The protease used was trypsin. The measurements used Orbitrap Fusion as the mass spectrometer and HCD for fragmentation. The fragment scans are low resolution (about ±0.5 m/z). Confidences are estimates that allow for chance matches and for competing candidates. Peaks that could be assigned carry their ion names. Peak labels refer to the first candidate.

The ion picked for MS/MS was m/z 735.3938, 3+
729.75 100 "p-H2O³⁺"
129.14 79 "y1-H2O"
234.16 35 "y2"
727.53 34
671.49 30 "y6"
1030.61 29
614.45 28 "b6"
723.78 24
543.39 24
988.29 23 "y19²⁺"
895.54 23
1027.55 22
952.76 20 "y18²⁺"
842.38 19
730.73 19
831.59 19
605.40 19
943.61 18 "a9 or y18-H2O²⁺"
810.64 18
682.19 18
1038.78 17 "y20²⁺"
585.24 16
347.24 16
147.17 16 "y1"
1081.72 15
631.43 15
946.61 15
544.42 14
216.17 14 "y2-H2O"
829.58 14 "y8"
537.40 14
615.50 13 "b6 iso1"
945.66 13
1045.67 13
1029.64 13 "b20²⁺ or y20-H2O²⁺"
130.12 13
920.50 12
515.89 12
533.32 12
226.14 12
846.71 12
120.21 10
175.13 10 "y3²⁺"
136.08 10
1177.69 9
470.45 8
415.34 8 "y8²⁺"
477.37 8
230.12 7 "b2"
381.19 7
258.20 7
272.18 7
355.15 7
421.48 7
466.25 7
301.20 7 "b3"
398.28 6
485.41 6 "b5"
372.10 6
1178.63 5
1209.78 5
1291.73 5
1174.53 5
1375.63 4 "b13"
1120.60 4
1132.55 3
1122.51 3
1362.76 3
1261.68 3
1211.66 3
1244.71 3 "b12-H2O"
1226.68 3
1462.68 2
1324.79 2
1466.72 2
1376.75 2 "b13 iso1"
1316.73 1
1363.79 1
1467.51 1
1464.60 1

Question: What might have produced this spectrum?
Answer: KTALAENKDHPGLGTPKPDSK
Certainty: highly likely
Also possible: -